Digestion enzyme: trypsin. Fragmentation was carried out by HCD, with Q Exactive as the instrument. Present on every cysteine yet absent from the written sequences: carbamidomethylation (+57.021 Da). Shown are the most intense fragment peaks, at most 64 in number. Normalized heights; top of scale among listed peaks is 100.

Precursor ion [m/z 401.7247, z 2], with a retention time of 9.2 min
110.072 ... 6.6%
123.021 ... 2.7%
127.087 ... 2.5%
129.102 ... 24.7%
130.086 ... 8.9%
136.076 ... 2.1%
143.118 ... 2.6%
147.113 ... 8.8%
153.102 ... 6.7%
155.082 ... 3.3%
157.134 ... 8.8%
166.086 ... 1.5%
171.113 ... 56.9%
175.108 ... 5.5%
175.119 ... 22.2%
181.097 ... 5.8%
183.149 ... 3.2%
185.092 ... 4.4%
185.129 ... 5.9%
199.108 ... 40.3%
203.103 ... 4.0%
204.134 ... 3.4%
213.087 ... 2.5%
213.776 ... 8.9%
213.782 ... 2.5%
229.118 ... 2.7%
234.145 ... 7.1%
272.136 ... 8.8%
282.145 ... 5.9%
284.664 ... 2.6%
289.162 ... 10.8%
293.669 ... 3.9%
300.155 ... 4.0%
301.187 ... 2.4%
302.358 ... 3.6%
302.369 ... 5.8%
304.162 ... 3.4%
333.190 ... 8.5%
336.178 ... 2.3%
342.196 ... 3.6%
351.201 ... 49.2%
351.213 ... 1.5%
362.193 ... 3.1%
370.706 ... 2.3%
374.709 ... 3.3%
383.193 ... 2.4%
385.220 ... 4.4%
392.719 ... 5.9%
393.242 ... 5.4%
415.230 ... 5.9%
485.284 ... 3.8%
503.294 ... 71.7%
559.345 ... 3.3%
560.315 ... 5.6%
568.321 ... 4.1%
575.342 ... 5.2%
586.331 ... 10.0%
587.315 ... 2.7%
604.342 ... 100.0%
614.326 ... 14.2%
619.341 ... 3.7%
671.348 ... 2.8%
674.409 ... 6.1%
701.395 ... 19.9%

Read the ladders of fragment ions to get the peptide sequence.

The precursor has m/z 401.7247 and charge 2+, which gives a neutral mass of 801.435 Da.

y ladder as read from the C-terminus, with water plus a proton (19.018) as the base:
y1 175.119: +156.101 = R
y2 289.162: +114.043 = N
y4 503.294: +214.132 = a mass that would fit L/I + T
y5 604.342: +101.048 = T
y6 701.395: +97.053 = P
Delta (MH+ - last y): 101.05 = T

b ladder, starting at 1.007 for a proton, read from the N-terminus:
b2 199.108: +198.101 = a mass that would fit P + T
b3 300.155: +101.047 = T

Together the steps give TPT[gap 214.132]NR, with each open stretch written as its mass.

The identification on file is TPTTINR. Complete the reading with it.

- TI: calculated 214.132, observed 214.132
Calculated mass 801.434 Da; observed 801.435 Da.

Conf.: firm, 98%
Fragment annotation: 171.113 -> a2; 175.108 -> int. TT-CO; 175.119 -> y1; 181.097 -> b2-H2O; 185.092 -> int. TT-H2O; 199.108 -> b2; 203.103 -> int. TT; 272.136 -> y2-NH3; 282.145 -> b3-H2O; 289.162 -> y2; 293.669 -> y5-H2O 2+; 300.155 -> b3; 342.196 -> y6-H2O 2+; 351.201 -> y6 2+; 383.193 -> b4-H2O; 385.220 -> y3-NH3; 392.719 -> precursor-H2O 2+; 485.284 -> y4-H2O; 503.294 -> y4; 586.331 -> y5-H2O; 587.315 -> y5-NH3; 604.342 -> y5; 701.395 -> y6